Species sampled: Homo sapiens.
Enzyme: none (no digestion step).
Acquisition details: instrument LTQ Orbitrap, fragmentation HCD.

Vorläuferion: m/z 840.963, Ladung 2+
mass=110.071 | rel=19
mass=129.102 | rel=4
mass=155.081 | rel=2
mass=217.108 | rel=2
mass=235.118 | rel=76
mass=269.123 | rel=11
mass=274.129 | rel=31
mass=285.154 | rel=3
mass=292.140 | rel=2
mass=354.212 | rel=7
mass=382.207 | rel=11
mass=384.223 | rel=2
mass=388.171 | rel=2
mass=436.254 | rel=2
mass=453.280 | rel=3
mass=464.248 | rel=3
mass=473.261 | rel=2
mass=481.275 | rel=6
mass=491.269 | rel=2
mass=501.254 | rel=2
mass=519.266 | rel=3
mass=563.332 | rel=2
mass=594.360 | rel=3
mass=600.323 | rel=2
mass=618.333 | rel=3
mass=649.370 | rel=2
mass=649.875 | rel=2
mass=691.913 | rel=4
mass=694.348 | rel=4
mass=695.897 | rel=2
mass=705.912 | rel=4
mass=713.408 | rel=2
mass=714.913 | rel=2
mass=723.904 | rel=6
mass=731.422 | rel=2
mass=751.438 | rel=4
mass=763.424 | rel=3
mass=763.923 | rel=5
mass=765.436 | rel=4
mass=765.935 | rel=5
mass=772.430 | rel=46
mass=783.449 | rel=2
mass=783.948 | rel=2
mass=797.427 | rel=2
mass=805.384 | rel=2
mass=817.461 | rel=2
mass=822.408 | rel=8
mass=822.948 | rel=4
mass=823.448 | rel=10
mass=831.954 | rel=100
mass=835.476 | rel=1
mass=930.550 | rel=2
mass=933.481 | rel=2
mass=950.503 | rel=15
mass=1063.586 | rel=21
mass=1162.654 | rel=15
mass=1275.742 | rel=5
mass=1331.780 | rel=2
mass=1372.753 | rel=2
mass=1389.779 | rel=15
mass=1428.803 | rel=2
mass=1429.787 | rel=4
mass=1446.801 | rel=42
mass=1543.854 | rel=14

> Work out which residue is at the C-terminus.
Aspartate (D).

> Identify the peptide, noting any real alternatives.
* HPGNLVIKQRFSGID, probability 0.99

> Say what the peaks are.
mz,ion
110.071,immonium H
155.081,int PG
217.108,b2-H2O
235.118,b2
269.123,int PGN
274.129,b3-H2O
285.154,int GNL
292.140,b3
382.207,int PGNL
384.223,int GNLV
388.171,b4-H2O
481.275,int PGNLV
491.269,a5
501.254,b5-H2O
519.266,b5
563.332,b10-H2O++
594.360,int PGNLVI
600.323,b6-H2O
618.333,b6
694.348,y6
713.408,b7-H2O
723.904,y13++
731.422,b7
763.424,y14-H2O++
763.923,y14-NH3++
765.436,b14-H2O++
765.935,b14-H2O++ isotope
772.430,y14++
805.384,y7-NH3
822.408,y7
831.954,parent-H2O++
933.481,y8-NH3
950.503,y8
1063.586,y9
1162.654,y10
1275.742,y11
1372.753,y12-NH3
1389.779,y12
1428.803,y13-H2O
1429.787,y13-NH3
1446.801,y13
1543.854,y14

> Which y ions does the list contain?
y6, y7, y8, y9, y10, y11, y12, y13 and y14.